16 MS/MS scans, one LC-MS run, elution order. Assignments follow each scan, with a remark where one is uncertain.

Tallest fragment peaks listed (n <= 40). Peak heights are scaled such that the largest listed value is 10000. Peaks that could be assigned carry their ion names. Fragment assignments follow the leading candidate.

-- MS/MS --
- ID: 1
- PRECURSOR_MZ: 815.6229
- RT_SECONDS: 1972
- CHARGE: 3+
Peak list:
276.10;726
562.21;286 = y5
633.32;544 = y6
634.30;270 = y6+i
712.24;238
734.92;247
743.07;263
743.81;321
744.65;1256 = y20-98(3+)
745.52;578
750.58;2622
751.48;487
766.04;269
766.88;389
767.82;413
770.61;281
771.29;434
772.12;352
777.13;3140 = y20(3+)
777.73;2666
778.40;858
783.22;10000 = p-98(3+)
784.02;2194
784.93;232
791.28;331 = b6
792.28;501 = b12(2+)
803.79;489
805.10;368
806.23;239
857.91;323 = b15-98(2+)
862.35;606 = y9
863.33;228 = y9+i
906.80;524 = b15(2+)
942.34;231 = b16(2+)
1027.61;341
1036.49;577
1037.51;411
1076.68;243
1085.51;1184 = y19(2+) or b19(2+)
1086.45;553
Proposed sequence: DC(cam)KEEENKS(ph)S(ph)SEGGDAGNDTR
Est. probability: 0.40
Alternative assignments: DC(cam)KEEENKS(ph)SS(ph)EGGDAGNDTR, 0.30; DC(cam)KEEENKSS(ph)S(ph)EGGDAGNDTR, 0.30
The site of the modification is ambiguous.
Protein match: Hepatoma-derived growth factor-related protein 3 (Hdgfl3, Q9JMG7) | Protein positions: 169-189

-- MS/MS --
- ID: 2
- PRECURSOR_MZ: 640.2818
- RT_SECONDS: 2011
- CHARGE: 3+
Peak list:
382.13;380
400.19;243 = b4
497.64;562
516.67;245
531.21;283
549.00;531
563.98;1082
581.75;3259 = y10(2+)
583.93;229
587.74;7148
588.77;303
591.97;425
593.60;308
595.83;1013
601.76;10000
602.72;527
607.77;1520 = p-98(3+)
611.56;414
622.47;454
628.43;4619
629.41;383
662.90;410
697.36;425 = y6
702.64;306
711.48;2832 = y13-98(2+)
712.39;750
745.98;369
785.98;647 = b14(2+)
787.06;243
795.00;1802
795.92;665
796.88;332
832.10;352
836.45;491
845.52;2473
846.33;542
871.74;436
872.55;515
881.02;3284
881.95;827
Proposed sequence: ISQAKDNS(ph)LNAM(ox)NSSSR
Est. probability: 0.25

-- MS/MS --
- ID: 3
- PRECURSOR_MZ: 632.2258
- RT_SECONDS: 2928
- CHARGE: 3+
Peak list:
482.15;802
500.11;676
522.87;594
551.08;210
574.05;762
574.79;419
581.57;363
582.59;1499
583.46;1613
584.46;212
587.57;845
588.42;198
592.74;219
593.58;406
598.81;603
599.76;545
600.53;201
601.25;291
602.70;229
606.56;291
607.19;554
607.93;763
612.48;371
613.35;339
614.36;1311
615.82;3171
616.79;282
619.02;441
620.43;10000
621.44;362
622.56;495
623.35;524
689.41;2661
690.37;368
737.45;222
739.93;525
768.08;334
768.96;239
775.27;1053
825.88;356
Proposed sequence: unidentified

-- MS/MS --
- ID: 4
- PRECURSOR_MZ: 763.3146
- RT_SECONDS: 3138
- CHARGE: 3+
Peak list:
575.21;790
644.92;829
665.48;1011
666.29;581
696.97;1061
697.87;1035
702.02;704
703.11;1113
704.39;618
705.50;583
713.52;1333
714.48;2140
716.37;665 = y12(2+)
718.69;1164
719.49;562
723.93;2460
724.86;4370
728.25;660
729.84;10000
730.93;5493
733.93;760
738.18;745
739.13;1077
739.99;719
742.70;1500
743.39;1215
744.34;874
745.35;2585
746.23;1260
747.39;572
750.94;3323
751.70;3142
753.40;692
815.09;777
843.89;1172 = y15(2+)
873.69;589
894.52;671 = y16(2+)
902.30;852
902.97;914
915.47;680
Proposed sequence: EENQTGPTTT(ph)PSDTQDLDMK
Est. probability: 0.55
Alternative assignments: EENQTGPTT(ph)TPSDTQDLDMK, 0.20; EENQTGPT(ph)TTPSDTQDLDMK, 0.05
The site of the modification is ambiguous.

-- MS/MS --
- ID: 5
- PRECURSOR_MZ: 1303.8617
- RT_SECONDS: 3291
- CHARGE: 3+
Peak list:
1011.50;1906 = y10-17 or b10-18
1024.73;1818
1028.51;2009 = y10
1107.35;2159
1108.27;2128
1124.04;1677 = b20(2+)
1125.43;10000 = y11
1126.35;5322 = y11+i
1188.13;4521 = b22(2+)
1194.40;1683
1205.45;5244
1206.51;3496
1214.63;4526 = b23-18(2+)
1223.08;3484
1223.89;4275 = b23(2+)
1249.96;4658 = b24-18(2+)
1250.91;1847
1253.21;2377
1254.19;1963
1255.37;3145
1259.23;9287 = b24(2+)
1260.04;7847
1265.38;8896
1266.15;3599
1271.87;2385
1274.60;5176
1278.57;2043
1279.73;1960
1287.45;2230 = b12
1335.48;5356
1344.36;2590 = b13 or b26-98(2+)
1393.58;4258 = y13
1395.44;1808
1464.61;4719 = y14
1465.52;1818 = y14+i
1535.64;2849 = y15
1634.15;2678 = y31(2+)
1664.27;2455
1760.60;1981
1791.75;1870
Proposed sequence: EAQGQEGEEAEEGEEKEEEEGAAATS(ph)PPAEEAASPEK
Est. probability: 0.65
Alternative assignments: EAQGQEGEEAEEGEEKEEEEGAAATSPPAEEAAS(ph)PEK, 0.25
The site of the modification is ambiguous.
Protein match: Neurofilament heavy polypeptide (Nefh, P19246) | Protein positions: 475-511

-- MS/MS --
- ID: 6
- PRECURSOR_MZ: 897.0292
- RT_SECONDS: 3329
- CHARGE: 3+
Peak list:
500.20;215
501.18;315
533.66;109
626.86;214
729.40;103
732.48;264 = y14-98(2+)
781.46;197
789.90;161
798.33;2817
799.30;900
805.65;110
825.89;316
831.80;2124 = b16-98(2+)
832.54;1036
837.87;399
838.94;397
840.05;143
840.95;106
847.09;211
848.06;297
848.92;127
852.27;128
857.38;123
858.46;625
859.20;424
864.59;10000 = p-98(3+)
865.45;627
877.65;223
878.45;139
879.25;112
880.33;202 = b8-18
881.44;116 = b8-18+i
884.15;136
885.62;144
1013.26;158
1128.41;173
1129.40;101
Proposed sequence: TGES(ph)ARSEDDAAS(ph)GEHDIQIEGVR
Est. probability: 0.35
Alternative assignments: TGESARS(ph)EDDAAS(ph)GEHDIQIEGVR, 0.25; T(ph)GESARSEDDAAS(ph)GEHDIQIEGVR, 0.25
The site of the modification is ambiguous.
Protein match: Synaptic vesicle 2-related protein (Svop, Q8BFT9) | Protein positions: 19-42

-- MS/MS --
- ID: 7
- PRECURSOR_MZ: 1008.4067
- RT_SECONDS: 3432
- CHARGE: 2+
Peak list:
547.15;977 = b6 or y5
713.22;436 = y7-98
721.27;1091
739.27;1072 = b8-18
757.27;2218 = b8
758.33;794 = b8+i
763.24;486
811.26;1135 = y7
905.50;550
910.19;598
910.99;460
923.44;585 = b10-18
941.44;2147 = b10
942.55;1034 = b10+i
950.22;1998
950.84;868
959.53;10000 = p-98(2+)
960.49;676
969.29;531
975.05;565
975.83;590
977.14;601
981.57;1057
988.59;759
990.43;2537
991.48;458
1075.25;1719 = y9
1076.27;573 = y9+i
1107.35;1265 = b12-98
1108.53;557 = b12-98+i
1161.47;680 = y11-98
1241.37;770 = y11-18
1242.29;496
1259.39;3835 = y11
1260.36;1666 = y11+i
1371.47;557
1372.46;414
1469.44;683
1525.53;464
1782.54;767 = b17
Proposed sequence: MGPSSSPIPSPS(ph)PS(ph)PTDSK
Est. probability: 0.60
Alternative assignments: MGPSSSPIPSPS(ph)PSPTDS(ph)K, 0.10; MGPSSSPIPSPS(ph)PSPT(ph)DSK, 0.05; MGPSSSPIPSPSPS(ph)PTDS(ph)K, 0.05
The site of the modification is ambiguous.
Protein match: Protein kinase C gamma type (Prkcg, P63318) | Protein positions: 317-335

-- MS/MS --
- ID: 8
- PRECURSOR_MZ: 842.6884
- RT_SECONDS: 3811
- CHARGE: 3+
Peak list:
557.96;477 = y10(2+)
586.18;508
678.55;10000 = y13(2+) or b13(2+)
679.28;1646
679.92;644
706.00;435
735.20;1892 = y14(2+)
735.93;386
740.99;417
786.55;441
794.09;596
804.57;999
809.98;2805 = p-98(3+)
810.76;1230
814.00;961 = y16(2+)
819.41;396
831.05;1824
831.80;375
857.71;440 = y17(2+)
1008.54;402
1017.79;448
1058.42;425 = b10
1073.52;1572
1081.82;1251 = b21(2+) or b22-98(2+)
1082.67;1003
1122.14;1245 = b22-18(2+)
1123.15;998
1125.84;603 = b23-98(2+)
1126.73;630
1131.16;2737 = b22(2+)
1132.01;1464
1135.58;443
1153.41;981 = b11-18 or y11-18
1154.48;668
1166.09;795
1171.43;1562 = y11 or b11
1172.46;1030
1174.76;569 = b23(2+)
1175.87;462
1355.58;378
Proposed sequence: TLS(ph)QSSESGTLPSGPPGHTMEVSC(cam)
Est. probability: 0.25
Alternative assignments: TLSQS(ph)SESGTLPSGPPGHTMEVSC(cam), 0.20; TLSQSS(ph)ESGTLPSGPPGHTMEVSC(cam), 0.20; T(ph)LSQSSESGTLPSGPPGHTMEVSC(cam), 0.15
The site of the modification is ambiguous.

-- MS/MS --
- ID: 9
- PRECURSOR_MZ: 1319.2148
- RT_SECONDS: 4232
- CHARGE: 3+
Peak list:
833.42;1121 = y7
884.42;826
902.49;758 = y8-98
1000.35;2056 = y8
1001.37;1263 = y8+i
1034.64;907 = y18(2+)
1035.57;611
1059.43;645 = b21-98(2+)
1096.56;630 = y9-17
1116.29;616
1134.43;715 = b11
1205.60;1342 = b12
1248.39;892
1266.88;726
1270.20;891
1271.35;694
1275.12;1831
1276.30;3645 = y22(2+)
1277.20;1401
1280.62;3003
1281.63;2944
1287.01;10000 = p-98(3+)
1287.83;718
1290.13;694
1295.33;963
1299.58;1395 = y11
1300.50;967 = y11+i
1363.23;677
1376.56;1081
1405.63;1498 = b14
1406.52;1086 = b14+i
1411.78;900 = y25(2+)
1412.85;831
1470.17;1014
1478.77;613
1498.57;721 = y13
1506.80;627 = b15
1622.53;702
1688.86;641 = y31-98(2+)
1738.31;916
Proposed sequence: APSPEPPTEEVAAETNST(ph)PDDLEAQDALS(ph)PETTEEK
Est. probability: 0.45
Alternative assignments: APSPEPPTEEVAAETNS(ph)TPDDLEAQDALS(ph)PETTEEK, 0.30; APSPEPPTEEVAAET(ph)NSTPDDLEAQDALS(ph)PETTEEK, 0.10
The site of the modification is ambiguous.

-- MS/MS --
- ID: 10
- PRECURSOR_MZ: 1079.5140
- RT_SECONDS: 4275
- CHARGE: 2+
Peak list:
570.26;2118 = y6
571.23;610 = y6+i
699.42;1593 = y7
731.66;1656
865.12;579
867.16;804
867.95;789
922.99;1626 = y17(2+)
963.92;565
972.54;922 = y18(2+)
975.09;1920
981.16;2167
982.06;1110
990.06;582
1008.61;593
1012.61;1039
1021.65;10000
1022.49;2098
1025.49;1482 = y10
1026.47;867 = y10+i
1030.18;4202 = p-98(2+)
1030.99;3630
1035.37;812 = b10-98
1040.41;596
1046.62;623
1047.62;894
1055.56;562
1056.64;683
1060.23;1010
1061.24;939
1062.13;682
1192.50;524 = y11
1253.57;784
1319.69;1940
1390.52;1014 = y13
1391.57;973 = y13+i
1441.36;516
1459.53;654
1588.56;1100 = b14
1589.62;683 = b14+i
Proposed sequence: TLVLSSS(ph)PTS(ph)PTQEPLAAAK
Est. probability: 0.40
Alternative assignments: TLVLS(ph)SSPTS(ph)PTQEPLAAAK, 0.25; TLVLSS(ph)SPTS(ph)PTQEPLAAAK, 0.15
The site of the modification is ambiguous.

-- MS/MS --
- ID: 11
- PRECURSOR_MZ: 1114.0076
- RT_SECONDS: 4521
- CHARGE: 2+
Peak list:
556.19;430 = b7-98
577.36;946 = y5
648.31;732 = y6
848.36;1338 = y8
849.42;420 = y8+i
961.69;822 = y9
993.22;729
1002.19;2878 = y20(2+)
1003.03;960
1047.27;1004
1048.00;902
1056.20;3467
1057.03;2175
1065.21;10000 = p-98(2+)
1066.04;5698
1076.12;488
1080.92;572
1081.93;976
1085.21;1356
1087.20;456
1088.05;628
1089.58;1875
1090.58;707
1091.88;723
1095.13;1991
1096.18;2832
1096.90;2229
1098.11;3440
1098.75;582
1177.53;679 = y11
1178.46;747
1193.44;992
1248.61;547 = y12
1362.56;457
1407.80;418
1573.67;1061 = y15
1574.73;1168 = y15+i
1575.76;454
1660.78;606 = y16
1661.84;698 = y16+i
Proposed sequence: GS(ph)PTGSSPNNASELSLASLTEK
Est. probability: 0.80
Alternative assignments: GSPTGS(ph)SPNNASELSLASLTEK, 0.05; GSPTGSS(ph)PNNASELSLASLTEK, 0.05
The site of the modification is ambiguous.
Protein match: Cytospin-B (Specc1, Q5SXY1) | Protein positions: 354-375

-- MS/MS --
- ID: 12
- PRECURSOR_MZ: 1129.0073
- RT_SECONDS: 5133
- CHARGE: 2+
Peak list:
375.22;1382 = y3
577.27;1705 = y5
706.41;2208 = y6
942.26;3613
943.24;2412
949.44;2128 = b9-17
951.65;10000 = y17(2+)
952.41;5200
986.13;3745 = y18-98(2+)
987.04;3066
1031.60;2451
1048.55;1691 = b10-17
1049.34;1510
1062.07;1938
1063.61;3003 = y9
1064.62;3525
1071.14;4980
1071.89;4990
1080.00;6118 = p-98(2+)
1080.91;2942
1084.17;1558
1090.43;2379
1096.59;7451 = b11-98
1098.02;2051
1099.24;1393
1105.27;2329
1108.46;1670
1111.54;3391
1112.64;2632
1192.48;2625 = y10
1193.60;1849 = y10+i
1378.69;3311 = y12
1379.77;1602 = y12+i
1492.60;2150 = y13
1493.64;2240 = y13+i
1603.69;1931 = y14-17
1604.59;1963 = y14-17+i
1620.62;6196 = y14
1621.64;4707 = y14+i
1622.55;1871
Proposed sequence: TSS(ph)PAIQNSVEDELEMATVR
Est. probability: 0.70
Alternative assignments: T(ph)SSPAIQNSVEDELEMATVR, 0.20; TS(ph)SPAIQNSVEDELEMATVR, 0.05
The site of the modification is ambiguous.
Protein match: Kv channel-interacting protein 4 (Kcnip4, Q6PHZ8) | Protein positions: 48-67

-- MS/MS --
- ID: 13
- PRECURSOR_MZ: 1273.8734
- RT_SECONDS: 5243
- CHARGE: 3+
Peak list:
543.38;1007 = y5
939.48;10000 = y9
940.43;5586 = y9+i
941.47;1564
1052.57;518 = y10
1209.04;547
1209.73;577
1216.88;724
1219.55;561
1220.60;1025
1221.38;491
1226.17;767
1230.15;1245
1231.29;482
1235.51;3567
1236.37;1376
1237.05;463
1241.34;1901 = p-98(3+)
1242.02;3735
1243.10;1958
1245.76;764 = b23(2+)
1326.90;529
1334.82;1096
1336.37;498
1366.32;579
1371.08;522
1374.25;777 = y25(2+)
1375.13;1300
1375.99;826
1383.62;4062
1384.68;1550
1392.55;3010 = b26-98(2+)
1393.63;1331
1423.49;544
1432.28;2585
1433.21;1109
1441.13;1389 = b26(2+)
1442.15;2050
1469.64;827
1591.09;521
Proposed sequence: GHDLS(ph)PLASDILTNTSGS(ph)M(ox)DEGDDYLPPTTPAVEK
Est. probability: 0.10
Alternative assignments: GHDLS(ph)PLASDILTNTS(ph)GSM(ox)DEGDDYLPPTTPAVEK, 0.10; GHDLS(ph)PLAS(ph)DILTNTSGSM(ox)DEGDDYLPPTTPAVEK, 0.10
The site of the modification is ambiguous.

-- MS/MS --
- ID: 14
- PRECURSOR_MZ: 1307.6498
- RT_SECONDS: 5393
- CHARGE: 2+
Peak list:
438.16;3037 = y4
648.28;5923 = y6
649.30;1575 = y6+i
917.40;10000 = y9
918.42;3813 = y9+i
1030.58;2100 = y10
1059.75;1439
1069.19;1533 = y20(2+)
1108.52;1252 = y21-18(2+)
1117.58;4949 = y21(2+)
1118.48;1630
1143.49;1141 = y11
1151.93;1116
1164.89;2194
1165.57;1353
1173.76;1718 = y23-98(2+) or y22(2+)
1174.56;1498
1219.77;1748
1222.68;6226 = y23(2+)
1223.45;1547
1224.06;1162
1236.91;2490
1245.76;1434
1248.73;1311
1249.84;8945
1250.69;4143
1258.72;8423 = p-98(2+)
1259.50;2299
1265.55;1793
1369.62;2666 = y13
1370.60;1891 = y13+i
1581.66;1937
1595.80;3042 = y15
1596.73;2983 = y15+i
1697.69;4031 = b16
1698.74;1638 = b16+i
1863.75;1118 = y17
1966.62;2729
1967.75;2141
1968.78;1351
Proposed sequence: GIPLPTGDTS(ph)PEPELLPGDPLPPPK
Est. probability: 0.85
Alternative assignments: GIPLPTGDT(ph)SPEPELLPGDPLPPPK, 0.15
The site of the modification is ambiguous.
PTMs: phosphorylation on S10 | Protein match: Eukaryotic translation initiation factor 3 subunit G (Eif3g, Q9Z1D1) | Protein positions: 33-57

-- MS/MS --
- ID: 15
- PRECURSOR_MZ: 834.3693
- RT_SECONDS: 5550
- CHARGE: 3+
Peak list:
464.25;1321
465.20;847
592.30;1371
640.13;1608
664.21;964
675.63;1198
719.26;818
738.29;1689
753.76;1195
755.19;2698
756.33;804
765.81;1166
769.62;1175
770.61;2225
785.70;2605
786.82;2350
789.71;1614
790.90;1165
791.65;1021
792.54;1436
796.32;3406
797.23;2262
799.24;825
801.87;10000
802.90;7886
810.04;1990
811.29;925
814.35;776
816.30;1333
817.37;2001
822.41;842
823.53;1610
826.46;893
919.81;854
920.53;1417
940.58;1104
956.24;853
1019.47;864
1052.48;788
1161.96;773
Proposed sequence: no confident match

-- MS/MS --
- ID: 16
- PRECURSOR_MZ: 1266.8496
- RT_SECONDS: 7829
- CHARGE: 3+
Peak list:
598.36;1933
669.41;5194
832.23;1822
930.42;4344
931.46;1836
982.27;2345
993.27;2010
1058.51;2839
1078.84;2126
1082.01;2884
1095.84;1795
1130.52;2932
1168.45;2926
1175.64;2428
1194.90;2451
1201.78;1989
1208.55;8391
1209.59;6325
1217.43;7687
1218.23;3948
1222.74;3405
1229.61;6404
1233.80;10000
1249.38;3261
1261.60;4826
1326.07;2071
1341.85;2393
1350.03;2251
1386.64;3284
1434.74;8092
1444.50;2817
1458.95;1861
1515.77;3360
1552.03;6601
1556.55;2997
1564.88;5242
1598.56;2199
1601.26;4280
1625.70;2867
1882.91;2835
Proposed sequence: none found

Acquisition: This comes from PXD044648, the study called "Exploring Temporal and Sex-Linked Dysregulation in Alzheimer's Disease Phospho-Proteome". Material from Mus musculus was analysed. Sample details: material: hippocampus; time: 9 months of age; extract: TiO2-enriched phosphopeptides. Digestion protease: trypsin. Measured on LTQ Orbitrap Elite (CID). Low-resolution MS/MS; allow 0.5 m/z on fragment masses.